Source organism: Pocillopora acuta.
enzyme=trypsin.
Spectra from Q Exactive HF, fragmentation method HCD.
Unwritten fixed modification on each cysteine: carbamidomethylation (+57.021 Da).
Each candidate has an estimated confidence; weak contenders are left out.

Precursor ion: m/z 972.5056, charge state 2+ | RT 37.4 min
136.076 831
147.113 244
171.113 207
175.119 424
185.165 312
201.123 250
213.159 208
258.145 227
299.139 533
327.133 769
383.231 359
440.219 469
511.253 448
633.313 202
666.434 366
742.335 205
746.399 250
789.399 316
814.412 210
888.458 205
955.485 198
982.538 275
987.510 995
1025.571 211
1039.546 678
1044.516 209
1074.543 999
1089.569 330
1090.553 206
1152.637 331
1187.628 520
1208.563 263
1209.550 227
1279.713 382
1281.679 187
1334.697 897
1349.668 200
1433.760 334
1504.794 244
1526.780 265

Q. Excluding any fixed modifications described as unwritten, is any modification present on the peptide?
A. No, none to report.

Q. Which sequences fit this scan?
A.
1. YYIAVFLSPAQSDDKVK, 0.99

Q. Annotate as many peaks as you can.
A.
- y1, 147.113
- y9, 987.510
- y10, 1074.543
- y11, 1187.628
- y12, 1334.697
- y13, 1433.760
- y14, 1504.794
- b2, 327.133
- b3, 440.219
- b4, 511.253
- a2, 299.139
- internal LS, 201.123
- imm Y, 136.076
Likely interfering peptide: VAFTGSTEIGHVIMQAAGR, charge 2, m/z 973.01; its peaks: b2 171.113, y1 175.119, y6 633.313, y7 746.399, y10 1039.546, y11 1152.637, y12 1281.679, y15 1526.780